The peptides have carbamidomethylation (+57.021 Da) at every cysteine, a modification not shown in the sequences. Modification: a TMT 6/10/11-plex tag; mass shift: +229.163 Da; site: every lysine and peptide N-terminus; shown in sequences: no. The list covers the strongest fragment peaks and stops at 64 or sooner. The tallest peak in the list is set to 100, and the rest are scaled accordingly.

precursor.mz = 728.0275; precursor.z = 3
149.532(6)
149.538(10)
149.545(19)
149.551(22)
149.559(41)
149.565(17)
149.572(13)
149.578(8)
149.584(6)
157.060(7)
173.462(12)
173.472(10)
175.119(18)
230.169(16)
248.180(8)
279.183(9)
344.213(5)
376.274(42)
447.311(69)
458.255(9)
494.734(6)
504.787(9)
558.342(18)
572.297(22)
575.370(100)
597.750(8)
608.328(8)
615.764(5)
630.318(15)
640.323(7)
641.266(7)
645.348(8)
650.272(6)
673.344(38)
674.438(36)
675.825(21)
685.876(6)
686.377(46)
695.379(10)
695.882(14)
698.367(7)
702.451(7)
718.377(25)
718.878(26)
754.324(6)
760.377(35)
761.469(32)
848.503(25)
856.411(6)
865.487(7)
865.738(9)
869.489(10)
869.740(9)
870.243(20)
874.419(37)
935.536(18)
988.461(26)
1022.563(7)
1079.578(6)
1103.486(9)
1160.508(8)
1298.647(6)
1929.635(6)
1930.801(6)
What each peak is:
* 230.169 = tag ion
* 344.213 = b1
* 376.274 = y1
* 447.311 = y2
* 458.255 = b2
* 558.342 = y3-NH3
* 572.297 = b3
* 575.370 = y3
* 645.348 = a4
* 673.344 = b4
* 674.438 = y4
* 760.377 = b5
* 761.469 = y5
* 848.503 = y6
* 856.411 = b6-H2O
* 874.419 = b6
* 935.536 = y7
* 988.461 = b7
* 1022.563 = y8
* 1079.578 = y9
* 1103.486 = b8
* 1160.508 = b9
Plausible peptides:
  NNNTSNNN[+0.9840]GSSSSVQAK (99%)
Modifications: deamidation on N8
Molecular formula: C80[13C]8H146N26[15N]2O36
Matched intensity: 52%
Bonds covered: 16 of 16
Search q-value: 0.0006
Source protein: Protein-lysine N-methyltransferase EFM4 (EFM4, G0S6J0)
Location: 944-960
Protein's organism: Chaetomium thermophilum
Precursor neutral mass: 2181.061 Da
Order not shown by the fragments: none

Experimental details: Sample origin: Thermochaetoides thermophila. Sample details: strain: CGMCC 3.17990; material: mycelium; medium: CCM medium; time: 3 days growth; temperature: 30, 50 and 55 °C mixed in one TMT set; fraction: 10. Protein digestion was performed with trypsin. These are HCD spectra acquired on Q Exactive Plus.